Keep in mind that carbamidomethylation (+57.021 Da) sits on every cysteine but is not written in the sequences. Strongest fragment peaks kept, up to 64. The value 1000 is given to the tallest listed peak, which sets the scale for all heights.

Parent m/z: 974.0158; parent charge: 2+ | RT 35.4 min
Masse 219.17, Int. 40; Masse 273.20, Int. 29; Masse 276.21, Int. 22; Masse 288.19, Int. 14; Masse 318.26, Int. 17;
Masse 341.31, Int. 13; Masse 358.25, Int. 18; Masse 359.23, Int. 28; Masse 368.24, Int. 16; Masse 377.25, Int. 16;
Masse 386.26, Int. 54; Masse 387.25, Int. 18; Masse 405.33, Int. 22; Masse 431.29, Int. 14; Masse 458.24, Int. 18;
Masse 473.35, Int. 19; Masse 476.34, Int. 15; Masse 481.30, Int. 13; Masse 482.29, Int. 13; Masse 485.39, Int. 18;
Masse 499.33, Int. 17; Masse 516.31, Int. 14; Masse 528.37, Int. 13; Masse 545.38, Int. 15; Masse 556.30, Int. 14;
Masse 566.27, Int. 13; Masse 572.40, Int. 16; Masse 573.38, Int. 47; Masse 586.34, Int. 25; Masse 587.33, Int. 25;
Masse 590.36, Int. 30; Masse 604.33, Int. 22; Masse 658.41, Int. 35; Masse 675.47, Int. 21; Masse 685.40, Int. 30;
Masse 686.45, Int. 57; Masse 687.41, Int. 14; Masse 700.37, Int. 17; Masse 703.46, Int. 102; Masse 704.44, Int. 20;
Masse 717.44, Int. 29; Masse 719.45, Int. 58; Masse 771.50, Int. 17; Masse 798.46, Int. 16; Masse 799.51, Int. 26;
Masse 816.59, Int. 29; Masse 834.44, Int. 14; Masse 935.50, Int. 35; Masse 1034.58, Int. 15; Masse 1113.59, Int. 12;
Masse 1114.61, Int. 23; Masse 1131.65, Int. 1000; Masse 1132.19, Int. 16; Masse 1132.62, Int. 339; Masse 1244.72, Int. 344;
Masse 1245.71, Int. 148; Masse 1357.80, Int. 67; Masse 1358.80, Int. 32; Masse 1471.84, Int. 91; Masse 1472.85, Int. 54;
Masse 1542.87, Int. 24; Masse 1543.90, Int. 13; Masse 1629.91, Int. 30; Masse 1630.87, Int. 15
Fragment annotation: 276.21 -> y2, 719.45 -> y6, 834.44 -> y7, 935.50 -> y8, 1131.65 -> y10, 1244.72 -> y11, 1357.80 -> y12, 1471.84 -> y13, 1629.91 -> y15, 219.17 -> b2, 590.36 -> b6, 703.46 -> b7, 816.59 -> b8, 587.33 -> y5-H2O, 1114.61 -> y10-NH3, 573.38 -> b6-NH3, 685.40 -> b7-H2O, 686.45 -> b7-NH3, 799.51 -> b8-NH3, 675.47 -> a7, 687.41 -> b7-NH3 iso1, 704.44 -> b7 iso1, 1245.71 -> y11 iso1, 1358.80 -> y12 iso1, 1472.85 -> y13 iso1, 1630.87 -> y15 iso1
Best match: FAVSANIIPVTDNSIETR - 99%
Modifications: none; Molecular formula: C85H139N23O29; Calculated mass: 1946.0109 Da; Explained intensity: 70%; Backbone bonds with an ion: 10 of 17; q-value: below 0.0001; Protein match: LPPG domain containing protein (Nmar_0626, A9A393); Protein's organism: Nitrosopumilus maritimus; Precursor neutral mass: 1946.017 Da; Residues the ladder does not order: F1-A2, S4-A5, P9-V10, N13-E16, T17-R18

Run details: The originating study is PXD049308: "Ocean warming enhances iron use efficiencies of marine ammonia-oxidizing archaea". Source species: Nitrosopumilus maritimus SCM1. Protein digestion was performed with trypsin. The instrument was Orbitrap Fusion. Fragment m/z values are accurate only to about 0.5.